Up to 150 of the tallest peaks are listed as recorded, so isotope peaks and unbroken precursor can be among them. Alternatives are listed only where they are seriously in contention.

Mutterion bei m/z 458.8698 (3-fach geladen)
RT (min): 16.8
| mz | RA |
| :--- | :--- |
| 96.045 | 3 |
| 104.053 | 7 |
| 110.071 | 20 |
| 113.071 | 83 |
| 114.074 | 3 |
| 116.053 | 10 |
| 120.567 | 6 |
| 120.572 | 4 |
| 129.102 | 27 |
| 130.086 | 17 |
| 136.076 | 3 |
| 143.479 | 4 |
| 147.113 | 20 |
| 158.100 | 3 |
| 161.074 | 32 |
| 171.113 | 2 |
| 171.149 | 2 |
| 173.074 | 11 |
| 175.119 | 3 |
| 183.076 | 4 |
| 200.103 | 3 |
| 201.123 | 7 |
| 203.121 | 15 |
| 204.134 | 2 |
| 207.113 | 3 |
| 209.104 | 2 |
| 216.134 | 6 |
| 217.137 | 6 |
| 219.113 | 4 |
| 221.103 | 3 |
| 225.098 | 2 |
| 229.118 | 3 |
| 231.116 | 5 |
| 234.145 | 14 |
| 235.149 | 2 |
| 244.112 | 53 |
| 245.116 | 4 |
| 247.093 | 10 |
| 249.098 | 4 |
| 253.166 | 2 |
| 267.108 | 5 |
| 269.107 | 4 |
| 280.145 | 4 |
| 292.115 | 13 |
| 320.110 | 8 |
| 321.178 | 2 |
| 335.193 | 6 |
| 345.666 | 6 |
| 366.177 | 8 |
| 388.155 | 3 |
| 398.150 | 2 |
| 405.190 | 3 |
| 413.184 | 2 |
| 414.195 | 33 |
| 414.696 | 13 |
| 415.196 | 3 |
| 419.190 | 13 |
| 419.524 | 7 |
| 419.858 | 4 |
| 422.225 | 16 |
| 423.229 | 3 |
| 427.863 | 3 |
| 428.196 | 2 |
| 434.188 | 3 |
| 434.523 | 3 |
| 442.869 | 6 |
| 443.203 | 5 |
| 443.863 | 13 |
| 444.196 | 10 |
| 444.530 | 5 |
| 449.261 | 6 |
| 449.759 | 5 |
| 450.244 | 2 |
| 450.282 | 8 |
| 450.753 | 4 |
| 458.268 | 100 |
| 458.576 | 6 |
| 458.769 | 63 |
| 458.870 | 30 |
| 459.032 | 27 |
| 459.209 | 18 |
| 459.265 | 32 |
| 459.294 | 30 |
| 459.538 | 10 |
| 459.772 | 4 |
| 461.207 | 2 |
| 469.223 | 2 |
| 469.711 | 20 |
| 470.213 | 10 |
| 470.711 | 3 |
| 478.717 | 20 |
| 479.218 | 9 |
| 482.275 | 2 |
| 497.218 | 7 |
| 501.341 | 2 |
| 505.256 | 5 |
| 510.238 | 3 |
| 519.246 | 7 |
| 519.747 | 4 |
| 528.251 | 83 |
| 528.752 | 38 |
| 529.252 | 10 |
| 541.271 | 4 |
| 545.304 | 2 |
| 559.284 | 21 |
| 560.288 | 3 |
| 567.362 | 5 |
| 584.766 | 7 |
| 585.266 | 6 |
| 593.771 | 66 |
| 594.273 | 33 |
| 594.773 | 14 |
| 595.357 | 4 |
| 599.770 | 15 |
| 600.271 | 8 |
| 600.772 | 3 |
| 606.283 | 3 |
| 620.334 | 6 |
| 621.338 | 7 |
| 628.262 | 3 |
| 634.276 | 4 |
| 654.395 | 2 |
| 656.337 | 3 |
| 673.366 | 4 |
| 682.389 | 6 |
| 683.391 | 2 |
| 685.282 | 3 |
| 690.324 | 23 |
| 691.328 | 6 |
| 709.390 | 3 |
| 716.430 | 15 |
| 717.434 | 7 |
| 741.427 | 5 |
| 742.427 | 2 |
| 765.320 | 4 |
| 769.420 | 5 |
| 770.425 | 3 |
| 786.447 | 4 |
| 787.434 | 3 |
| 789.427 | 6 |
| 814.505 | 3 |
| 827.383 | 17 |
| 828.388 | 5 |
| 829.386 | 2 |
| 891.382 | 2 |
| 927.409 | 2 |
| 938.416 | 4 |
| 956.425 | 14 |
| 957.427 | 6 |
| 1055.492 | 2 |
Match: [+57.0215]-MMVEHMHSTSK
Confidence: leaning, 80%
Lower-ranked matches: M[+57.0215]MVEHMHSTSK (doubtful, 10%)
Too few site-determining ions to place the modification firmly.
Assignments, taking the likeliest candidate: 104.053 Imm-M, 110.071 Imm-H, 129.102 y1-18, 130.086 y1-17, 147.113 y1, 161.074 a1, 201.123 int. VE-28, 203.121 int. MV-28, 216.134 y2-18, 225.098 int. HS, 229.118 int. VE, 231.116 int. MV, 234.145 y2, 235.149 y2 iso1, 249.098 int. EH-18, 267.108 int. EH, 269.107 int. HM, 280.145 y5(2+), 292.115 a2, 320.110 b2, 335.193 y3, 345.666 y6(2+), 366.177 int. VEH, 398.150 int. EHM, 414.195 y7(2+), 414.696 y7(2+) iso1, 415.196 y7(2+) iso2, 422.225 y4, 423.229 y4 iso1, 458.870 parent(3+), 459.209 parent(3+) iso1, 469.711 y8-18(2+), 470.213 y8-18(2+) iso1, 470.711 y8-18(2+) iso2, 478.717 y8(2+), 479.218 y8(2+) iso1, 497.218 int. MVEH, 519.246 y9-18(2+), 519.747 y9-18(2+) iso1, 528.251 y9(2+), 528.752 y9(2+) iso1, 529.252 y9(2+) iso2, 541.271 y5-18, 559.284 y5, 560.288 y5 iso1, 584.766 y10-18(2+), 585.266 y10-18(2+) iso1, 593.771 y10(2+), 594.273 y10(2+) iso1, 594.773 y10(2+) iso2, 685.282 b5, 690.324 y6, 691.328 y6 iso1, 827.383 y7, 828.388 y7 iso1, 829.386 y7 iso2, 938.416 y8-18, 956.425 y8, 957.427 y8 iso1, 1055.492 y9

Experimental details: The biological source of the sample is Caenorhabditis elegans. Sample details: treatment: BS3 cross-linking; dose: 0.5 mM BS3; extract: in-gel trypsin digest of cross-linked bands. Digestion was done with trypsin. Measurements were performed with Orbitrap Ascend as the instrument.